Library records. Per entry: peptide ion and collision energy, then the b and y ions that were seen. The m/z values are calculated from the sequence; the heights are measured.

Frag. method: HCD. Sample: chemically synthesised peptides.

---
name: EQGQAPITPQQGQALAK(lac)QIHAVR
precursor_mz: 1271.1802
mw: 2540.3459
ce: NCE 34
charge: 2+
masses: [175.119, 258.108, 274.187, 345.224, 482.283, 514.226, 595.367, 723.426, 858.979, 923.542, 994.579, 1014.571, 1107.663, 1178.700, 1306.759, 1363.781, 1491.839, 1716.950, 1817.998]
heights: [22, 11, 15, 19, 34, 10, 14, 17, 25, 21, 26, 11, 27, 14, 13, 37, 24, 100, 23]
assignment: ["y1", "b2", "y2", "y3", "y4", "b5", "y5", "y6", "y15++", "y7", "y8", "y18++", "y9", "y10", "y11", "y12", "y13", "y15", "y16"]

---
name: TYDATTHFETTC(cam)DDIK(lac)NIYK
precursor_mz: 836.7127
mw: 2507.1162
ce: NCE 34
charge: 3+
masses: [147.113, 265.118, 310.176, 369.213, 380.145, 423.260, 425.755, 451.182, 533.727, 537.303, 552.230, 653.278, 737.419, 790.337, 850.503, 937.405, 965.530, 1066.448, 1080.557, 1167.495, 1268.543]
heights: [44, 55, 93, 8, 57, 28, 7, 6, 5, 70, 4, 4, 100, 16, 42, 17, 39, 37, 53, 16, 9]
assignment: ["y1", "b2", "y2", "y5++", "b3", "y3", "y6++", "b4", "b9++", "y4", "b5", "b6", "y5", "b7", "y6", "b8", "y7", "b9", "y8", "b10", "b11"]

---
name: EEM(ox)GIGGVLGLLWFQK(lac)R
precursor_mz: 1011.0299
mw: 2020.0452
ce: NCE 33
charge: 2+
masses: [175.119, 259.092, 375.235, 406.128, 463.149, 503.294, 576.233, 650.362, 836.441, 949.525, 1062.609, 1119.631, 1232.715, 1331.783, 1388.805, 1445.826, 1615.932]
heights: [32, 9, 12, 9, 10, 12, 3, 30, 38, 29, 12, 66, 50, 11, 22, 100, 12]
assignment: ["y1", "b2", "y2", "b3", "b4", "y3", "b5", "y4", "y5", "y6", "y7", "y8", "y9", "y10", "y11", "y12", "y14"]

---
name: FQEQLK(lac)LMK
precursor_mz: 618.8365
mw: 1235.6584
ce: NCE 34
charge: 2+
masses: [147.113, 276.134, 278.153, 391.237, 405.177, 481.273, 533.235, 591.353, 646.320, 704.438, 832.496, 846.436, 961.539, 1089.597]
heights: [34, 48, 25, 29, 9, 2, 3, 36, 2, 30, 25, 4, 100, 8]
assignment: ["y1", "b2", "y2", "y3", "b3", "y7++", "b4", "y4", "b5", "y5", "y6", "b6", "y7", "y8"]

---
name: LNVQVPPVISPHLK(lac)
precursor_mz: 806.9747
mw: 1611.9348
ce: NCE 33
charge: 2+
masses: [110.071, 228.134, 327.203, 455.261, 469.277, 554.330, 566.330, 653.362, 766.446, 865.514, 962.567, 1059.620]
heights: [8, 10, 53, 3, 6, 8, 41, 13, 5, 10, 100, 6]
assignment: ["imm. H", "b2", "b3", "b4", "y3", "b5", "y4", "y5", "y6", "y7", "y8", "y9"]